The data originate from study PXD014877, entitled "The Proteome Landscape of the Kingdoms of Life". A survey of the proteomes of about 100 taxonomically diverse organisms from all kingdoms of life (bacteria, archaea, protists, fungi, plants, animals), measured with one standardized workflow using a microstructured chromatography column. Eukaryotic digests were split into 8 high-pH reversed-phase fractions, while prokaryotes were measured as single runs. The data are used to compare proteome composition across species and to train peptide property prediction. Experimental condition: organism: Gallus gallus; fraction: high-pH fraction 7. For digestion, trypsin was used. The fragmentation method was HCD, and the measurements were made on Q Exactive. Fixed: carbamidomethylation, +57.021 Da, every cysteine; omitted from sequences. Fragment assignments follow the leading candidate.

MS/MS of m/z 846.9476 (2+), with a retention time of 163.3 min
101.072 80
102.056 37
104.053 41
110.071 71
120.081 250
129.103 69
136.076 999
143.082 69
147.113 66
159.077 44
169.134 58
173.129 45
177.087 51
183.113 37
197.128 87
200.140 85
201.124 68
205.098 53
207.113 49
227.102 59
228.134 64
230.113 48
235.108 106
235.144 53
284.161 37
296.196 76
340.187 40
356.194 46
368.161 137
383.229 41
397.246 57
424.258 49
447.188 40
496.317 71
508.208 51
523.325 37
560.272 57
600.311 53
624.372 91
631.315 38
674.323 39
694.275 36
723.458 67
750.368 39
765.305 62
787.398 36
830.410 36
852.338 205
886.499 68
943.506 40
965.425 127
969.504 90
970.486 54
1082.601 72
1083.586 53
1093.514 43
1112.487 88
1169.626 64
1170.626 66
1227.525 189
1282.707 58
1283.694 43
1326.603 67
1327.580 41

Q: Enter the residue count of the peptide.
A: 17 residues long.

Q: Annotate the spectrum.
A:
  177.087 y2
  750.368 y7
  201.124 b2
  397.246 b4
  496.317 b5
  624.372 b7
  886.499 b9
  1169.626 b12
  1282.707 b13
  159.077 y2-H2O
  230.113 y3-H2O
  183.113 b2-H2O
  173.129 a2
  228.134 internal-VGA
  284.161 internal-SPV
  296.196 internal-PVV
  340.187 internal-PEL
  383.229 internal-SPVV
  424.258 internal-PVVGA
  447.188 internal-YGPE
  523.325 internal-PVVGAV
  102.056 immonium E
  136.076 immonium Y
  1170.626 b12 M+1

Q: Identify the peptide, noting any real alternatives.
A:
1. LSPVVGAVYGPELYAAS [0.99]

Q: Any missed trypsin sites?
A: Count: 0.

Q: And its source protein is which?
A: RNA binding protein fox-1 homolog 2 (RBFOX2, O43251, Homo sapiens), residues 215 to 231; number of other genes with the same peptide: 13.

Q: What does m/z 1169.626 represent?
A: It is b12 at m/z 1169.626: the first 12 residues (LSPVVGAVYGPE), charge 1+.